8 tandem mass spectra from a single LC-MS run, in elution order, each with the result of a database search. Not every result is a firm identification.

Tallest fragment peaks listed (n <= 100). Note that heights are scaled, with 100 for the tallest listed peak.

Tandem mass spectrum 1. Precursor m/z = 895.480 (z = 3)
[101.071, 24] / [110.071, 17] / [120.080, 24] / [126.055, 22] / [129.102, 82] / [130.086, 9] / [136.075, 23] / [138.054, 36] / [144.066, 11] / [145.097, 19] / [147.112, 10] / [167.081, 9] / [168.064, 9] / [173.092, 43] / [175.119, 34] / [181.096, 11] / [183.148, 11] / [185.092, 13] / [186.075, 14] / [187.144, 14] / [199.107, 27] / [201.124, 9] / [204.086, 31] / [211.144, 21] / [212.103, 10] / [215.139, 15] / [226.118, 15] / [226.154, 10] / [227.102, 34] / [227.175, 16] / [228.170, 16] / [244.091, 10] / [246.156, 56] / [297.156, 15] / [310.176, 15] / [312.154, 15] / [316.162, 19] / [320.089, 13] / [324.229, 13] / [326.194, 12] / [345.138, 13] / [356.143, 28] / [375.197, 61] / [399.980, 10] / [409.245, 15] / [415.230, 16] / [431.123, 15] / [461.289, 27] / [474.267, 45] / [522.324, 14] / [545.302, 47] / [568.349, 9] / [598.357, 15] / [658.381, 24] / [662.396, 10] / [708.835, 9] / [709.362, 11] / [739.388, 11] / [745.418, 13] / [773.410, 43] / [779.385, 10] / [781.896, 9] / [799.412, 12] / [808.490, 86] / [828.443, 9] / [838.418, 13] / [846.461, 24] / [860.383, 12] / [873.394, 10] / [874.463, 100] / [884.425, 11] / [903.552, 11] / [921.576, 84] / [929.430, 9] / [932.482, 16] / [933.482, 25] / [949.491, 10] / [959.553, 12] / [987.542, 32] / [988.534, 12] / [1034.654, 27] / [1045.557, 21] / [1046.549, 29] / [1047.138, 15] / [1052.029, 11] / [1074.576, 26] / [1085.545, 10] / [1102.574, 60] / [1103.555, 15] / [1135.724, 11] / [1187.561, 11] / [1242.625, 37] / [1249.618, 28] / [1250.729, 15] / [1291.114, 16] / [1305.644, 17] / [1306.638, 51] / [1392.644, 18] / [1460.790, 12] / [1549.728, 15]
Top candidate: TAVKPTPIILTDQGM[Oxidation]DLTS[Formyl]LAVEAR [fair, 65%] or TAVKPTPIILTDQGM[Oxidation]DLT[Formyl]SLAVEAR [speculative, 20%]
Annotation under the best match: imm Q 101.071 | a2 145.097 | b2 173.092 | y1 175.119 | int PT-H2O 181.096 | int PI-CO 183.148 | int LT-CO 187.144 | int PT 199.107 | int PI 211.144 | int LT 215.139 | int KP 226.154 | int II 227.175 | int VK 228.170 | int DQ 244.091 | y2 246.156 | int GM[Oxidation]D 320.089 | int PII 324.229 | int TDQ 345.138 | y3 375.197 | int PTPI 409.245 | b9++ 461.289 | y4 474.267 | int PTPII 522.324 | y5 545.302 | b11++ 568.349 | b6 598.357 | y6 658.381 | y13-H2O++ 708.835 | y7 773.410 | b8 808.490 | y8 874.463 | b9-H2O 903.552 | b9 921.576 | y9 987.542 | y9 isotope 988.534 | b10 1034.654 | y10-NH3 1085.545 | y10 1102.574 | b11 1135.724 | y12-CH4SO 1242.625 | y11 1249.618 | b12 1250.729 | y12 1306.638 | y14 1549.728

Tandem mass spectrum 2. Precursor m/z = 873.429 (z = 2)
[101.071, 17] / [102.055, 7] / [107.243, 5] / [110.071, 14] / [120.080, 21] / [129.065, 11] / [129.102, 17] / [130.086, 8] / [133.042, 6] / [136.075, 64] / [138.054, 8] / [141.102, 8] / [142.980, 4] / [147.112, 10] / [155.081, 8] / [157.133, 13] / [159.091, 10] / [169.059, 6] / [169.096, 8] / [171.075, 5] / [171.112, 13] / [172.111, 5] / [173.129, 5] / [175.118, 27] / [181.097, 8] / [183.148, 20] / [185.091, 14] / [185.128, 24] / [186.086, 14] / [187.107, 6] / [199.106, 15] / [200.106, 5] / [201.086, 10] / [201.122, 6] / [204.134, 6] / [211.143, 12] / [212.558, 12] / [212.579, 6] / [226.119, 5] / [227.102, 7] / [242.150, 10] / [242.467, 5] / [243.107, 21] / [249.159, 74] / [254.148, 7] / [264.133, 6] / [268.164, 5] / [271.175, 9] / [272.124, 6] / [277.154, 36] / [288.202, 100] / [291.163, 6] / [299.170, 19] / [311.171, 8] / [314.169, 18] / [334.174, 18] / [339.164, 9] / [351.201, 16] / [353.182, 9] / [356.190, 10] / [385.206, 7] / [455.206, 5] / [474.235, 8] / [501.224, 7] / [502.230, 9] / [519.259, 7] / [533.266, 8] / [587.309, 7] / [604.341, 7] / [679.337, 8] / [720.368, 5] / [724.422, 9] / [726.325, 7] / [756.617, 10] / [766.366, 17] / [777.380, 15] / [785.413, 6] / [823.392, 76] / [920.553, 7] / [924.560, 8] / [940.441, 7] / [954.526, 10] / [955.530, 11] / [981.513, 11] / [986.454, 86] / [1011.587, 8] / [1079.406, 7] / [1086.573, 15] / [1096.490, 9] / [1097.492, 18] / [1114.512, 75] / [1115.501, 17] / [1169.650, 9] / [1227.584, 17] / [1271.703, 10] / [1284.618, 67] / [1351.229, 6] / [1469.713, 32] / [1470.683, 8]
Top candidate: YLGQGLQYGSFT[Formyl]DLR [fair, 75%] or YLGQGLQYGS[Formyl]FTDLR [speculative, 10%] or something unlisted [speculative, 15%]
Annotation under the best match: imm Q 101.071 | imm F 120.080 | imm Y 136.075 | int LG 171.112 | y1 175.118 | int GQ 186.086 | int LQ 242.150 | int GQG 243.107 | a2 249.159 | y2-NH3 271.175 | b2 277.154 | y2 288.202 | int LGQ 299.170 | b3 334.174 | int LGQG 356.190 | b5-NH3 502.230 | b5 519.259 | y5 679.337 | y6 766.366 | y7 823.392 | y8 986.454 | y9-NH3 1097.492 | y9 1114.512 | y9 isotope 1115.501 | y11 1284.618

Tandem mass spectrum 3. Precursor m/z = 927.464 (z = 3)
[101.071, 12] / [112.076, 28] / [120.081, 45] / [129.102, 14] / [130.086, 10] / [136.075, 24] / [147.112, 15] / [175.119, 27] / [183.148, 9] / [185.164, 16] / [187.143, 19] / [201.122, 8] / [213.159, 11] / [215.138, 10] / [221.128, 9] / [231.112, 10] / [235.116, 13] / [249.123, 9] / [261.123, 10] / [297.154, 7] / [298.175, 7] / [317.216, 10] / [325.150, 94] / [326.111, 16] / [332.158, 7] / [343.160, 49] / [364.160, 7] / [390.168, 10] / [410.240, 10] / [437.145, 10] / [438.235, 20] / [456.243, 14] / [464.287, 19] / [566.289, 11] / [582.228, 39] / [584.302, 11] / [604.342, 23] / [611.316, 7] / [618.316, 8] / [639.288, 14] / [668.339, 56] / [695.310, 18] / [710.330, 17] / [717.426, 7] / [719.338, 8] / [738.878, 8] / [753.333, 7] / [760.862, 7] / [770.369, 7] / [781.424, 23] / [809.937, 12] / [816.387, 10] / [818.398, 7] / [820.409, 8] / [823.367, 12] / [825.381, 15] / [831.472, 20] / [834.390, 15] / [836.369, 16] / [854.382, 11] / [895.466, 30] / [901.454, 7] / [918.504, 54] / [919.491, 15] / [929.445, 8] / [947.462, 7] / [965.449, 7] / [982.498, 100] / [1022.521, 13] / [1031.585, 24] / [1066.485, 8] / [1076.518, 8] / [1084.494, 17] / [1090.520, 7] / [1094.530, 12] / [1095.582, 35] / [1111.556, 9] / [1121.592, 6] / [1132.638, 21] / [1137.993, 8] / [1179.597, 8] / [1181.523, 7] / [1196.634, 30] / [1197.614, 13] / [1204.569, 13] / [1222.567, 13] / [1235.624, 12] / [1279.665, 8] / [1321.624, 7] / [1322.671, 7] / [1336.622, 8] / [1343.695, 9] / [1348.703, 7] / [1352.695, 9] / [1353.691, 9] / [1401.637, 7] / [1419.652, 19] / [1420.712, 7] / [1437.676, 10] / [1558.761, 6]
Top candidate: EGK[Formyl]LQPHEFQGGTFTISNLGM[Oxidation]FGIK [good, 85%] or [Formyl]-EGKLQPHEFQGGTFTISNLGM[Oxidation]FGIK [speculative, 5%]
Molecular formula: C125H190N32O38S
Annotation under the best match: imm Q 101.071 | imm F 120.081 | y1-H2O 129.102 | y1-NH3 130.086 | y1 147.112 | int TI-CO 187.143 | int IS 201.122 | int TI 215.138 | int TF-CO 221.128 | int TF-H2O 231.112 | int PH 235.116 | int TF 249.123 | y3 317.216 | b3-H2O 325.150 | b3 343.160 | int PHE 364.160 | b4-H2O 438.235 | b4 456.243 | y4 464.287 | b5-H2O 566.289 | b5 584.302 | y6-CH4SO 604.342 | y5 611.316 | int PHEFQ 639.288 | y6 668.339 | b13-H2O++ 710.330 | y7-CH4SO 717.426 | b13++ 719.338 | y7 781.424 | y8-CH4SO 831.472 | b15-H2O++ 834.390 | y8 895.466 | y9-CH4SO 918.504 | b8-H2O 929.445 | b8 947.462 | y9 982.498 | y10-CH4SO 1031.585 | b9-H2O 1076.518 | y20-NH3++ 1090.520 | b9 1094.530 | y10 1095.582 | y11-CH4SO 1132.638 | y11-NH3 1179.597 | y11 1196.634 | b10-H2O 1204.569 | b10 1222.567 | b12 1336.622 | y12 1343.695 | b13-H2O 1419.652 | b13 1437.676

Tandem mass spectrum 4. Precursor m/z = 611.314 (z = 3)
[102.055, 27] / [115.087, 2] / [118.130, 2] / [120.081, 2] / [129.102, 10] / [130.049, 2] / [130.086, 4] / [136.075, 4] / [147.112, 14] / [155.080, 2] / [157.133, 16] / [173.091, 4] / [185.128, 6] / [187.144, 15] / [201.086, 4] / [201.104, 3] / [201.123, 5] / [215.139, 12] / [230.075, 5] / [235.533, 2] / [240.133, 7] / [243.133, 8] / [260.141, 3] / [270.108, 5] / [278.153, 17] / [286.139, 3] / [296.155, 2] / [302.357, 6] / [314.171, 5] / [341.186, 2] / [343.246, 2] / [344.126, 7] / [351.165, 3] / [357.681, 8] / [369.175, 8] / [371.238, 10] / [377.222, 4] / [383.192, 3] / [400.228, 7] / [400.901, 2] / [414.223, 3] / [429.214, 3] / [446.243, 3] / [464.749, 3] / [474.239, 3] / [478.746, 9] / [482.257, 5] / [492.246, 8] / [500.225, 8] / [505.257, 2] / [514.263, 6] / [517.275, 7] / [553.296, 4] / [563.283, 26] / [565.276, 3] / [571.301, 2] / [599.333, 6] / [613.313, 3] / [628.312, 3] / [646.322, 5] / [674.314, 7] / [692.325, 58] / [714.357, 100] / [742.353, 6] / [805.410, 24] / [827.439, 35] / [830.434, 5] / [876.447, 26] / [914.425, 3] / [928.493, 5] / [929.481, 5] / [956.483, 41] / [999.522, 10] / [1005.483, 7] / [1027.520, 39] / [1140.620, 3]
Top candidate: TIRPMDIEAIEAS[Formyl]VMK [good, 90%]
Molecular formula: C78H134N20O26S2
Annotation: imm E 102.055 | y1-H2O 129.102 | y1-NH3 130.086 | y1 147.112 | int AI-CO 157.133 | int EA-CO 173.091 | int AI 185.128 | a2 187.144 | int EA 201.086 | b2 215.139 | int IE 243.133 | y2-H2O 260.141 | y2 278.153 | int AS[Formyl]V 286.139 | int IEA-H2O 296.155 | int IEA 314.171 | a3 343.246 | int PMD 344.126 | b6++ 357.681 | b3 371.238 | y3 377.222 | b7++ 414.223 | y4-H2O 474.239 | b8++ 478.746 | y4 492.246 | int RPMD 500.225 | b9-H2O++ 505.257 | b9++ 514.263 | y5 563.283 | b5 599.333 | y6-H2O 674.314 | y6 692.325 | b6 714.357 | y7 805.410 | b7 827.439 | y8 876.447 | a8 928.493 | a8 isotope 929.481 | b8 956.483 | a9 999.522 | y9 1005.483 | b9 1027.520

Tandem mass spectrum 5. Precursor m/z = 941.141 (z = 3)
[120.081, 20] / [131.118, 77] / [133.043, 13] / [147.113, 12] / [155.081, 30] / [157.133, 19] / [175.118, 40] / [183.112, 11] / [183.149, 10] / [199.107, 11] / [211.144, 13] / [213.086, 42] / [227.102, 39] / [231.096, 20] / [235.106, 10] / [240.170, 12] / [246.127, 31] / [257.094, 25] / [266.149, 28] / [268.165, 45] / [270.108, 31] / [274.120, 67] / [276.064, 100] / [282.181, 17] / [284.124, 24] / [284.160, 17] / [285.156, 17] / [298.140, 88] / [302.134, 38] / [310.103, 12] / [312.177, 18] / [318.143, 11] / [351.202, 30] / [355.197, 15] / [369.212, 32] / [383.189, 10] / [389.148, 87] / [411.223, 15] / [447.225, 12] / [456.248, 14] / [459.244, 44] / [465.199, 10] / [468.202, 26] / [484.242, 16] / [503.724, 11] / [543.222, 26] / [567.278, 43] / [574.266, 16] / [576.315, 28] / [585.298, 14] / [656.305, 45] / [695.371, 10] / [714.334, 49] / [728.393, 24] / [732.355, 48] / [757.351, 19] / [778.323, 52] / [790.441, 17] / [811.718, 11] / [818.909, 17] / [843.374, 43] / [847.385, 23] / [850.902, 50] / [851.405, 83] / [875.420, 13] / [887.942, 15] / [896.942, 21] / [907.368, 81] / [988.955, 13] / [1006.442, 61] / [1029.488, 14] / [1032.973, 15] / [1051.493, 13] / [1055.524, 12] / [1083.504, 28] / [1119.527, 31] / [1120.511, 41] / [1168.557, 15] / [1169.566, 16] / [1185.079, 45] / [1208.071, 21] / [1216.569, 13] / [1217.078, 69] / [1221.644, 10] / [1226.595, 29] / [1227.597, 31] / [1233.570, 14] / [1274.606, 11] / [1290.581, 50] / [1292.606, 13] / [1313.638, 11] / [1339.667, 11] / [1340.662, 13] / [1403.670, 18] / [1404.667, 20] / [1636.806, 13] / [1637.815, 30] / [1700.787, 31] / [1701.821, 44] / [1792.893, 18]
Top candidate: [Formyl]-TTAPSVYPLAPVC[Carbamidomethyl]GGTTGSSVTLGC[Carbamidomethyl]LVK [speculative, 35%] or something unlisted [fair, 65%]
Annotation: imm C(cam) 133.043 | y1 147.113 | b2-H2O 213.086 | b2 231.096 | b3-H2O 284.124 | b3 302.134 | b5-H2O 468.202 | b6-H2O 567.278 | y5 576.315 | b6 585.298 | y7 790.441 | y18-H2O++ 887.942 | y18++ 896.942 | y12 1221.644 | b17 1701.821 | y18 1792.893

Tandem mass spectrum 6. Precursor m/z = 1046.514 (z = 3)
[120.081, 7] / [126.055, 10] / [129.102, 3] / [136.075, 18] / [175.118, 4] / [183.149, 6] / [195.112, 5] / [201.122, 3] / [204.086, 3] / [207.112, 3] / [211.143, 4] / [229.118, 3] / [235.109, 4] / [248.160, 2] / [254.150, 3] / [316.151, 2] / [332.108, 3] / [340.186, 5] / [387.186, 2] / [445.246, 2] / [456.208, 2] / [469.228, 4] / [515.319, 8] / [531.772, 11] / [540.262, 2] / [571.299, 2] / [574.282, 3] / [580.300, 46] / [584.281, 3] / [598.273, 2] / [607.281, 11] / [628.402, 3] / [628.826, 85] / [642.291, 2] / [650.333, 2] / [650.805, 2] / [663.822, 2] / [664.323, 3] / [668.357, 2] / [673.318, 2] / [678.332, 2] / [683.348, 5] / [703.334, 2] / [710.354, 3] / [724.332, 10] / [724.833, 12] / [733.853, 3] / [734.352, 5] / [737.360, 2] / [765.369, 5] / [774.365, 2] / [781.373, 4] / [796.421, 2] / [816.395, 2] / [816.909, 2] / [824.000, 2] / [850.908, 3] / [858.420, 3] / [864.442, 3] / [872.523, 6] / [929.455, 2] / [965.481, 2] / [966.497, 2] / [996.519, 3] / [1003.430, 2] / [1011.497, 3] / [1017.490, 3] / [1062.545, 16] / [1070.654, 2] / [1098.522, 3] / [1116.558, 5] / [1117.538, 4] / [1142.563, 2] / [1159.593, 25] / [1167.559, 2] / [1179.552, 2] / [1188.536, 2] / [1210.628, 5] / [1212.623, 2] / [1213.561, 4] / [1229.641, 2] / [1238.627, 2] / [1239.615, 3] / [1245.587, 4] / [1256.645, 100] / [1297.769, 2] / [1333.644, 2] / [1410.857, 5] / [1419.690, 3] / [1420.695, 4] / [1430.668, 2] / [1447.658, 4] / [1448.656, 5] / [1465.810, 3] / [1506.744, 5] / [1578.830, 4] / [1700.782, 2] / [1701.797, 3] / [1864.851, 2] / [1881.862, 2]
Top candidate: FSPIEEAKDVESDLASYPPPTVSS[Formyl]SLTSR [speculative, 20%] or FSPIEEAKDVESDLASYPPPTVSSS[Formyl]LTSR [speculative, 20%] or FSPIEEAKDVESDLASYPPPTVSSSLTS[Formyl]R [speculative, 20%] or FSPIEEAKDVESDLASYPPPTVSSSLT[Formyl]SR [speculative, 15%] or something unlisted [speculative, 25%]
Annotation under the best match: imm F 120.081 | imm Y 136.075 | y1 175.118 | int PI-CO 183.149 | int PP 195.112 | int TV 201.122 | a2 207.112 | int PI 211.143 | int VE 229.118 | b2 235.109 | int VES 316.151 | int ESD 332.108 | int PIE 340.186 | int SDLA 387.186 | b4 445.246 | int PIEE 469.228 | y10++ 531.772 | int PIEEA 540.262 | y11-H2O++ 571.299 | b5 574.282 | y11++ 580.300 | y12++ 628.826 | int PIEEAK 668.357 | y6 678.332 | b6 703.334 | y13++ 710.354 | b13++ 724.332 | b13++ isotope 724.833 | y7 765.369 | b7 774.365 | b15++ 816.395 | b15++ isotope 816.909 | b16-H2O++ 850.908 | y8 864.442 | y9 965.481 | y9 isotope 966.497 | y19++ 1011.497 | b9 1017.490 | y10 1062.545 | b10-H2O 1098.522 | b10 1116.558 | y11-NH3 1142.563 | y11 1159.593 | y12-H2O 1238.627 | y12-NH3 1239.615 | b11 1245.587 | y12 1256.645 | y13 1419.690 | y13 isotope 1420.695 | b13 1447.658 | b13 isotope 1448.656 | y14 1506.744 | b16-H2O 1700.782 | b16-NH3 1701.797 | b17-NH3 1864.851 | b17 1881.862

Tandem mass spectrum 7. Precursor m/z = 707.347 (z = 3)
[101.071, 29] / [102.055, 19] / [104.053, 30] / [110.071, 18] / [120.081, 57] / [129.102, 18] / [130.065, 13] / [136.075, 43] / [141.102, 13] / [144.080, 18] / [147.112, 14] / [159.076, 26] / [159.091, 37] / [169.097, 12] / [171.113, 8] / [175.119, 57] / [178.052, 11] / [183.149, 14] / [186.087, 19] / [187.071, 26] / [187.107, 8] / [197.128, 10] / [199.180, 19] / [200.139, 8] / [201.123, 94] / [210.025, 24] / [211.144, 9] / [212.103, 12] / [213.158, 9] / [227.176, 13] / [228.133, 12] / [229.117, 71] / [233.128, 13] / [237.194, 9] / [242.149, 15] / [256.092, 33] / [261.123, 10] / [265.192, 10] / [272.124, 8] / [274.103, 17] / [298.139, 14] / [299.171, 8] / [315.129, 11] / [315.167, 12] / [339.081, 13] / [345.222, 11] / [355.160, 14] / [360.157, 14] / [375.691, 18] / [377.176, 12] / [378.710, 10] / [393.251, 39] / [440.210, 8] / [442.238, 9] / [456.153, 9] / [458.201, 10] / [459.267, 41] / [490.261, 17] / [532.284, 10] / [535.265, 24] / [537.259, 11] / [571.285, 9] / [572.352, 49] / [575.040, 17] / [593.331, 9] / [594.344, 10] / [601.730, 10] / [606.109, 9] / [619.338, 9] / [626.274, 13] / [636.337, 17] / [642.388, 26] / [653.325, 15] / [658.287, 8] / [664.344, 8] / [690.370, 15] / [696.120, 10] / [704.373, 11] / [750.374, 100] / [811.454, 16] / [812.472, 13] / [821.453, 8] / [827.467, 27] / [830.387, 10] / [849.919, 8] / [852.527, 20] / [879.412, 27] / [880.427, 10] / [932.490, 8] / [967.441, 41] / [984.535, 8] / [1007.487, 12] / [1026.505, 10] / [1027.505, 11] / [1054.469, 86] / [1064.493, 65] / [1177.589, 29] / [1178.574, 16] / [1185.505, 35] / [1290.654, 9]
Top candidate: DASVAEAWLLGQEPYLSS[Formyl]R [tentative, 45%] or DASVAEAWLLGQEPYLS[Formyl]SR [tentative, 45%]
Annotation under the best match: imm Q 101.071 | imm E 102.055 | imm Y 136.075 | a2 159.076 | imm W 159.091 | y1 175.119 | b2 187.071 | b3-H2O 256.092 | int AEA 272.124 | b3 274.103 | int LGQ 299.171 | int GQE 315.129 | b4-H2O 355.160 | y6++ 375.691 | y3 377.176 | y7++ 440.210 | int AEAW 458.201 | y4 490.261 | b7-H2O 626.274 | y5 653.325 | y6 750.374 | y7 879.412 | y7 isotope 880.427 | y8 1007.487 | y9 1064.493 | y10 1177.589 | y10 isotope 1178.574 | y11 1290.654

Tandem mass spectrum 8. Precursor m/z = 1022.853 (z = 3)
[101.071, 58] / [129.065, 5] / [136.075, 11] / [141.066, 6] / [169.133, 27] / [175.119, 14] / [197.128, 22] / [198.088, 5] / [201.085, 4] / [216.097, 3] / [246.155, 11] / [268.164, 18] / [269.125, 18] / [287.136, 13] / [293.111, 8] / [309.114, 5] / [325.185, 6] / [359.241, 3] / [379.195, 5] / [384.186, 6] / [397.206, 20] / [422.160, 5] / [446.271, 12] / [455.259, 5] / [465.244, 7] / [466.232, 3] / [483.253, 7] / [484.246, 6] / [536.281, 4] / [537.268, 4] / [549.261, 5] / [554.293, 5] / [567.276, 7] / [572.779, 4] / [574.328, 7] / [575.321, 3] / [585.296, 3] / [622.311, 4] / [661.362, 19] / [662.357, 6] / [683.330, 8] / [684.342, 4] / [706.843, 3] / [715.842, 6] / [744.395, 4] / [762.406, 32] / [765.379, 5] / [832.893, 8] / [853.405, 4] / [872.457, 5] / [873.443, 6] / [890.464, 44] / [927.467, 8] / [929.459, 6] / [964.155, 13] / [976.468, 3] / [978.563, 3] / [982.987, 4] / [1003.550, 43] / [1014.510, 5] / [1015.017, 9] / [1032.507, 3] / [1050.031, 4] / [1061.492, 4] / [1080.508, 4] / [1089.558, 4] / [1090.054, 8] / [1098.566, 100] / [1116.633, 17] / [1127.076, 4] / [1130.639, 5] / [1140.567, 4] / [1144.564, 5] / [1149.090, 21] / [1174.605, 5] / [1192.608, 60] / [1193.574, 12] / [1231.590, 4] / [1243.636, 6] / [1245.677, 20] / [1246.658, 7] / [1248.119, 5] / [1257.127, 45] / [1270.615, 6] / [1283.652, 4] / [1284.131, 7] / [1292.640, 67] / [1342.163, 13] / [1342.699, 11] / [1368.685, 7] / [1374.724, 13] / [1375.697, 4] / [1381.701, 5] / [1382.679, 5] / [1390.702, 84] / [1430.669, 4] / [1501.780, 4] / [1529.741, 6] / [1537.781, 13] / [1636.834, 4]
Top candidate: not identified

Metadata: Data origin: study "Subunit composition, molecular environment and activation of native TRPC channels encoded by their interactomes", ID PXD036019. The study's record names Mus musculus and Rattus norvegicus. The peptides result from digestion with trypsin.